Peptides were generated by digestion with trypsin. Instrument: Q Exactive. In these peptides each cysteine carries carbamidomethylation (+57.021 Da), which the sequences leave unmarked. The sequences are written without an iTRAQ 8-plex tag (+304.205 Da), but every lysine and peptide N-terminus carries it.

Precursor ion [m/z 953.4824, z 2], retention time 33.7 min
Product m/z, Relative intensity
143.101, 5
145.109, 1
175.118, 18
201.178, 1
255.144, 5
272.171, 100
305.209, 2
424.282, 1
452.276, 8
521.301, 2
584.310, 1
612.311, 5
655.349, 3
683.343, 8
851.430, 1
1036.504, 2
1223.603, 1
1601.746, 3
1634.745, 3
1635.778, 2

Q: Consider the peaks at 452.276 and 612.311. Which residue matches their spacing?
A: The residue matching the gap of 160.035 is cysteine (C) with carbamidomethylation, residue mass 160.031.

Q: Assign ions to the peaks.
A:
- y1+, 175.12
- y2+, 272.17
- y11+, 1223.60
- b1+, 452.28
- b2+, 612.31
- b3+, 683.34
- b5+, 851.43
- b7+, 1036.50
- y2-NH3+, 255.14
- a1+, 424.28
- a2+, 584.31
- a3+, 655.35
- tag ion, 305.21

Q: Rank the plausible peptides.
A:
#1 FCAPAGQCPIIDPR 99%

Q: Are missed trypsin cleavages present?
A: No missed cleavages.

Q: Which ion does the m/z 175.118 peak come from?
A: You are looking at y1+ at m/z 175.118, which corresponds to the last residue (R), charge 1+.

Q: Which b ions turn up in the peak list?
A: b1, b2, b3, b5 and b7.